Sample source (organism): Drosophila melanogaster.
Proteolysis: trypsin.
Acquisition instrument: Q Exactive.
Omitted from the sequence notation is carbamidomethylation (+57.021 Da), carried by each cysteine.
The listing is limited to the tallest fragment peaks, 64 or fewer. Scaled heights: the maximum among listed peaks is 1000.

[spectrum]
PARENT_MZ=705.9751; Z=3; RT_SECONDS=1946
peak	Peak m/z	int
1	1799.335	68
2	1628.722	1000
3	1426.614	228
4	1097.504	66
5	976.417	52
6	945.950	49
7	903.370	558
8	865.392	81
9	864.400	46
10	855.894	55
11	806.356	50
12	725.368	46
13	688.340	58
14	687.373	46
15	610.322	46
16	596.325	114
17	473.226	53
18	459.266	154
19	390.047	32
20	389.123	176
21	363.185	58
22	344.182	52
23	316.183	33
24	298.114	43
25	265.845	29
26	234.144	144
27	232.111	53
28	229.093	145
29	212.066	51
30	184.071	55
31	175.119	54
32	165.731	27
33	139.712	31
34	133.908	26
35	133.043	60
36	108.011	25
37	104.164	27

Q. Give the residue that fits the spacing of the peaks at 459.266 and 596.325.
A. The gap is 137.059, which matches histidine (H), residue mass 137.059.

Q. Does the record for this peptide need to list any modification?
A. No, none to report.

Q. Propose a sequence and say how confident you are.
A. NNCVTTSNQDQEEHGLNR - 99%

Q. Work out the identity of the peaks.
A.
- imm(C(cam)), 133.043
- y(1), 175.119
- b(2)-NH3, 212.066
- b(2), 229.093
- y(6)²⁺, 363.185
- b(3), 389.123
- y(4), 459.266
- y(5), 596.325
- y(6), 725.368
- y(14)-NH3²⁺, 806.356
- y(15)-NH3²⁺, 855.894
- y(15)²⁺, 864.400
- y(9), 1097.504
- y(14), 1628.722

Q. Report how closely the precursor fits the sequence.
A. A theoretical m/z of 705.9751 puts the error at 0.0 ppm.

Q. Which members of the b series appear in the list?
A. b2 and b3.

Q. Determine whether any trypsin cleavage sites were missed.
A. Count: 0.

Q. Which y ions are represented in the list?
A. y1, y4, y5, y6, y9, y14 and y15.